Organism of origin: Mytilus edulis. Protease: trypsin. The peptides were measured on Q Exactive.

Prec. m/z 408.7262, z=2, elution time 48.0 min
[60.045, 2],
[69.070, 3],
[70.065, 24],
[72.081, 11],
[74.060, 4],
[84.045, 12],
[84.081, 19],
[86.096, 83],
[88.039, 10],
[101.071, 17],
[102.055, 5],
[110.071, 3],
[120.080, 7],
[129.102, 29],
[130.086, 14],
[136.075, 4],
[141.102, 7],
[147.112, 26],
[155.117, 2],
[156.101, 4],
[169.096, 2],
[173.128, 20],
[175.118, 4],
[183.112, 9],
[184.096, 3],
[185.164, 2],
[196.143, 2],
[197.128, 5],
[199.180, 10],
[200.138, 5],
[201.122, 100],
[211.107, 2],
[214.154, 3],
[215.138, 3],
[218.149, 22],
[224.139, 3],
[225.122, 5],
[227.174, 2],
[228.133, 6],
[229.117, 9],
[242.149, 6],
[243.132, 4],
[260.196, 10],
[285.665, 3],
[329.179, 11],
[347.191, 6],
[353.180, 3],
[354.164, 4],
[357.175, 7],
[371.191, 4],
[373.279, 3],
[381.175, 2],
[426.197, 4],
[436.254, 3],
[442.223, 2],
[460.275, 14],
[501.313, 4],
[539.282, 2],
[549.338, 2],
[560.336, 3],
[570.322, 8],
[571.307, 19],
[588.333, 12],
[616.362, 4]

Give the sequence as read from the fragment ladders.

Precursor neutral mass is 815.438 Da (m/z 408.7262, charge state 2+).

y fragments, read from the C-terminus, starting with one water and one proton (19.018):
y1 147.112: +128.094 = K
y2 218.149: +71.037 = A
y3 347.191: +129.042 = E
y4 460.275: +113.084 = L/I
y5 588.333: +128.058 = Q
Gap from the last y ion to MH+: 228.11 = a mass that would fit D + L/I, or E + V, or M + P

The b series is read from the N-terminus and starts from a proton (1.007):
b2 229.117: +228.110 = a mass that would fit D + L/I, or E + V, or M + P
b3 357.175: +128.058 = Q

Result: <gap 228.110>QLEAK, incomplete where a mass is shown. Read L as L or I.

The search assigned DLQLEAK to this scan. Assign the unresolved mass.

DL weighs 228.111, for the gap of 228.110.
Calculated mass 815.439 Da; observed 815.438 Da.

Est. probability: 98%
Peak annotations:
- 147.112: y1
- 218.149: y2
- 347.191: y3
- 460.275: y4
- 588.333: y5
- 229.117: b2
- 357.175: b3
- 129.102: y1-H2O
- 130.086: y1-NH3
- 200.138: y2-H2O
- 570.322: y5-H2O
- 571.307: y5-NH3
- 285.665: y5-H2O 2+
- 211.107: b2-H2O
- 88.039: a1
- 201.122: a2
- 329.179: a3
- 214.154: LQ-CO internal
- 215.138: LE-CO internal
- 225.122: LE-H2O internal
- 242.149: LQ internal
- 243.132: LE internal
- 353.180: QLE-H2O internal
- 371.191: QLE internal
- 84.045: imm. E-H2O
- 84.081: imm. K-NH3
- 86.096: imm. L/I
- 101.071: imm. Q
- 102.055: imm. E